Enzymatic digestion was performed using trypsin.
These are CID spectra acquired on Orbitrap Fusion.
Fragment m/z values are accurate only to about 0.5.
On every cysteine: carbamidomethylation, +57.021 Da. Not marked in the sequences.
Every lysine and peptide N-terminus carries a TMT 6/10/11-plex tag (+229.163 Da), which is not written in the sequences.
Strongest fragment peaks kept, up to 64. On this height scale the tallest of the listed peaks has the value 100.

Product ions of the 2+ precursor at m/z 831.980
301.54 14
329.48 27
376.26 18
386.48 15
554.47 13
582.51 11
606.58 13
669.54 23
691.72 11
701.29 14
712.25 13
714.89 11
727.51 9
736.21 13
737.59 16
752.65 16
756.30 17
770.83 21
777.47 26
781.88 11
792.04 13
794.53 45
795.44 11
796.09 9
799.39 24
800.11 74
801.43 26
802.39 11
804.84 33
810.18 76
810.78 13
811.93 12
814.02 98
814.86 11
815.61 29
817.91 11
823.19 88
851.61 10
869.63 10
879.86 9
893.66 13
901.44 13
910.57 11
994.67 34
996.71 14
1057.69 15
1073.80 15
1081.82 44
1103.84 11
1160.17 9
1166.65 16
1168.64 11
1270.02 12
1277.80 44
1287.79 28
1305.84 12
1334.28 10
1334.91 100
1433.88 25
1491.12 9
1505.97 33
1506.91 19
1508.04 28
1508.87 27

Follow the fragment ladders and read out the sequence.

For precursor m/z 831.980 and charge 2+: neutral mass 1661.945 Da.

y series | from C-terminus | start H2O + H+ (19.018):
y1 376.26: +357.24 = K(+229.16)
y3 606.58: +230.32 = maybe D + D, or E + T, or M + V; order not shown
y4 737.59: +131.01 = M
y5 794.53: +56.94 = G
y6 893.66: +99.13 = V
y7 994.67: +101.01 = T
y8 1081.82: +87.15 = S
y10 1277.80: +195.98 = maybe P + V; order not shown
y11 1334.91: +57.11 = G
Last y ion to whole peptide (MH+): 328.04 = V with the terminal +229.16

Here is the b series, read from the N-terminus and starting from a proton (1.007):
b1 329.48: +328.47 = V with the terminal +229.16
b2 386.48: +57.00 = G
b4 582.51: +196.03 = maybe P + V; order not shown
b5 669.54: +87.03 = S
b7 869.63: +200.09 = maybe A + E, or L/I + S, or T + V; order not shown
b9 1057.69: +188.06 = maybe G + M, or S + T; order not shown
b11 1287.79: +230.10 = maybe D + D, or E + T, or M + V; order not shown
Delta (MH+ - H2O - last b): 357.15 = K(+229.16)

The steps fix VG<196.03>STVGM<230.10>K, where a mass stands for residues that they leave open.

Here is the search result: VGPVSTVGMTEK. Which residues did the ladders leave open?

The gap of 196.03 is PV, calculated 196.121.
The gap of 230.10 is TE, calculated 230.090.
The peptide's calculated mass is 1661.943 Da.

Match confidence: 99%
Peak labels:
| m/z | ion |
|---|---|
| 376.26 | y(1)+ |
| 606.58 | y(3)+ |
| 737.59 | y(4)+ |
| 794.53 | y(5)+ |
| 893.66 | y(6)+ |
| 994.67 | y(7)+ |
| 1081.82 | y(8)+ |
| 1277.80 | y(10)+ |
| 1334.91 | y(11)+ |
| 329.48 | b(1)+ |
| 386.48 | b(2)+ |
| 582.51 | b(4)+ |
| 669.54 | b(5)+ |
| 869.63 | b(7)+ |
| 1057.69 | b(9)+ |
| 1287.79 | b(11)+ |
| 752.65 | b(6)-H2O+ |
| 851.61 | b(7)-H2O+ |
| 554.47 | a(4)+ |
| 823.19 | prec-H2O++ |
| 795.44 | y(5)+ iso1 |